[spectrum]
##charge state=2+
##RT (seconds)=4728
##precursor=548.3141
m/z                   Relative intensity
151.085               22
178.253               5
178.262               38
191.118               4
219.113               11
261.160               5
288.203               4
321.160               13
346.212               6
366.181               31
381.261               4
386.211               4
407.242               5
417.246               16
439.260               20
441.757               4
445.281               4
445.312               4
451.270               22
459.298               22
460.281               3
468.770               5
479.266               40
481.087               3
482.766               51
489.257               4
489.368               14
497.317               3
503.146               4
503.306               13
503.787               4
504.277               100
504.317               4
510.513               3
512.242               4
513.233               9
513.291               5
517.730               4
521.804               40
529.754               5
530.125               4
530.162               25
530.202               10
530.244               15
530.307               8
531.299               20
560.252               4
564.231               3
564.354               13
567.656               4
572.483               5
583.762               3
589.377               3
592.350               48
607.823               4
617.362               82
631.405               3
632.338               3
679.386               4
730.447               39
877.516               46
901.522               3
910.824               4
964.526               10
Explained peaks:
191.118 → a2
219.113 → b2
261.160 → FL internal
288.203 → y2
366.181 → b3
417.246 → y3
439.260 → y7++
445.281 → AFLI internal
451.270 → a4
479.266 → b4
482.766 → b8++
504.277 → y4
564.354 → a5
592.350 → b5
617.362 → y5
679.386 → b6
730.447 → y6
877.516 → y7
964.526 → b8
First choice: FAFLISERL (0.99)
Calculated mass: 1094.6124 Da; Error: +1.1 ppm; Matched intensity: 59%; Backbone bonds with an ion: 7 of 8; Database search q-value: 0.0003; From protein: Transmembrane protein 69 (TMEM69, Q5SWH9); Protein positions: 174-182; Species: Homo sapiens; Residues whose order the peaks leave open: F1-A2

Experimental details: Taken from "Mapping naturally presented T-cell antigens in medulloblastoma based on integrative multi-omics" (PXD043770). Species sampled: Homo sapiens. The sample: material: brain tumor tissue; clinical group: medulloblastoma; extract: HLA class I immunoprecipitation (W6/32). The samples were not digested with a protease. Acquisition: CID on Orbitrap Fusion Lumos.